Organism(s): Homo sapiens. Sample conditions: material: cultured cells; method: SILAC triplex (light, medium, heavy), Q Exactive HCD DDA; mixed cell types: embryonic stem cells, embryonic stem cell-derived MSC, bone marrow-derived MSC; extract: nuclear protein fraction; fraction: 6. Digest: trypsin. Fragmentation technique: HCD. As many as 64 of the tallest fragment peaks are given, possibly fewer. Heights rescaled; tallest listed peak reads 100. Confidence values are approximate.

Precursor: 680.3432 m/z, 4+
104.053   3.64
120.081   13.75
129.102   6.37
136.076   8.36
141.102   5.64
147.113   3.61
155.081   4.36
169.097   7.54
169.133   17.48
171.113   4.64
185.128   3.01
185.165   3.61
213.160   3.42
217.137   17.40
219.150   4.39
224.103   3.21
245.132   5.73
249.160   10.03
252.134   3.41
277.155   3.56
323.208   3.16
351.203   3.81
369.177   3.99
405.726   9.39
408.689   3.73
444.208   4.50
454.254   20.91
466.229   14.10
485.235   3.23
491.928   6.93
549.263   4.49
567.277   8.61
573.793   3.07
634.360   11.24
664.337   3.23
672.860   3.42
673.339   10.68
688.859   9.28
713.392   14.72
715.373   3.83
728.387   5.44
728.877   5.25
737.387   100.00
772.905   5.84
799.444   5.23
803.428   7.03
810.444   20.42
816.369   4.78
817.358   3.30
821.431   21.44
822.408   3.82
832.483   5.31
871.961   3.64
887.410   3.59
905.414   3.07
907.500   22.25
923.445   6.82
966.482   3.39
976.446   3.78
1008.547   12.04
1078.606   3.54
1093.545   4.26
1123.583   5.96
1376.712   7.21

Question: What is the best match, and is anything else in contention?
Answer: IMNSFGPSAATPAPPGVDTPPPSRPEK (99%)

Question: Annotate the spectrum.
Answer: 737.387 (y14^2); 907.500 (y8); 821.431 (y16^2); 454.254 (y8^2); 810.444 (y7); 217.137 (a2); 713.392 (y6); 466.229 (PPGVD internal); 120.081 (immonium F); 1008.547 (y9); 405.726 (y7^2); 688.859 (y13^2); 567.277 (PPGVDT internal); 169.097 (PA internal); 1376.712 (y13); 491.928 (y14^3); 129.102 (y1-18); 1123.583 (y10); 772.905 (y15^2); 245.132 (b2); 141.102 (PA-28 internal); 728.387 (y14-18^2); 728.877 (y14-17^2); 816.369 (b8-18); 155.081 (GP internal); 369.177 (PGVD internal); 351.203 (PPGV internal); 976.446 (b10); 871.961 (y17^2); 104.053 (immonium M); 147.113 (y1); 887.410 (b9-18); 252.134 (PPG internal); 817.358 (b8-17); 664.337 (PPSRPE internal); 905.414 (b9)

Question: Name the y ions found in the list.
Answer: y1, y6, y7, y8, y9, y10, y13, y14, y15, y16 and y17.

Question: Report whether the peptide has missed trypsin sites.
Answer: The peptide contains none.

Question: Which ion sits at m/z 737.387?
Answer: The peak at m/z 737.387 is assigned to y14^2, which represents the last 14 residues (PPGVDTPPPSRPEK), charge 2+.